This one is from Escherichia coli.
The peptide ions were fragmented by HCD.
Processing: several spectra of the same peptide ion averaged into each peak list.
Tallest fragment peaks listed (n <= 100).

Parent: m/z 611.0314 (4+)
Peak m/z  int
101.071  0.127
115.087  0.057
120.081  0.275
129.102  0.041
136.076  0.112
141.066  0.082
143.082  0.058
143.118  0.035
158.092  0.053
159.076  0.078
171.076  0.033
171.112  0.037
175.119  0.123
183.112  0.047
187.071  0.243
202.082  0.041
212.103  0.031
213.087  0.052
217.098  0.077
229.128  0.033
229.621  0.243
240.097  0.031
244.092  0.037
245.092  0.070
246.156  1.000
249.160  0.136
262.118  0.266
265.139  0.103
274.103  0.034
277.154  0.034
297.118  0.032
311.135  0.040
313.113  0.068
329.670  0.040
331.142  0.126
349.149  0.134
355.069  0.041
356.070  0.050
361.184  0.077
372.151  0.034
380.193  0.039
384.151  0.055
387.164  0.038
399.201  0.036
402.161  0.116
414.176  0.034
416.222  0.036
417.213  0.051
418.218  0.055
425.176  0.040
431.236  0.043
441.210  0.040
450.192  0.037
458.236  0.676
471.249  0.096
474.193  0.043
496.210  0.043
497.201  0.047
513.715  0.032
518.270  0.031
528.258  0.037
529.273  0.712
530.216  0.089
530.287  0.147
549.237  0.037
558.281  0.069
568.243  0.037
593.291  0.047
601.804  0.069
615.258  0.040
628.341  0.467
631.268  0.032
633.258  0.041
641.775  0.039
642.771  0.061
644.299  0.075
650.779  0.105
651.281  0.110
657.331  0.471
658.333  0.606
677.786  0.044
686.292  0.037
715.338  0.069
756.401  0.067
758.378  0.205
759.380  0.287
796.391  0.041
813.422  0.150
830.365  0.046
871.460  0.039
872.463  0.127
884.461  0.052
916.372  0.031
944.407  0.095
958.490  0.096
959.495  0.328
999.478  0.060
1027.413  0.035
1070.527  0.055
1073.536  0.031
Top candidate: ADSGAQTNNGQANAAADAGQVAPDAR [secure]
Modified residues: none; Theoretical neutral mass: 2440.0963 Da; Intensity explained: 48%; Backbone bonds with an ion: 17 of 25; Source protein: Uncharacterized protein YbgS (ybgS, P0AAV6); Protein positions: 25-50; Organism: Escherichia coli; Residues the ladder does not order: A1-D2, G4-A5, N8-G10, Q11-A15
Peak labels: {"y1": 175.119, "y2": 246.156, "y3": 361.184, "y4": 458.236, "y4²⁺": 229.621, "y5": 529.273, "y5²⁺": 265.139, "y6": 628.341, "y7": 756.401, "y8": 813.422, "y9": 884.461, "y10": 999.478, "y11": 1070.527, "b2": 187.071, "b3": 274.103, "b5": 402.161, "b6": 530.216, "b7": 631.268, "b10": 916.372, "y1-NH3": 158.092, "y2-NH3": 229.128, "y4-NH3": 441.210, "y8-NH3": 796.391, "b4-H2O": 313.113, "b5-H2O": 384.151, "b11-NH3": 1027.413, "a2": 159.076, "internal AA-CO": 115.087, "internal AA": 143.082, "internal VA-CO": 143.118, "internal VA": 171.112, "internal PD": 213.087, "internal DAG": 244.092, "internal DAGQ": 372.151, "internal TNNG": 387.164, "internal NNGQ": 414.176, "imm(Q)": 101.071}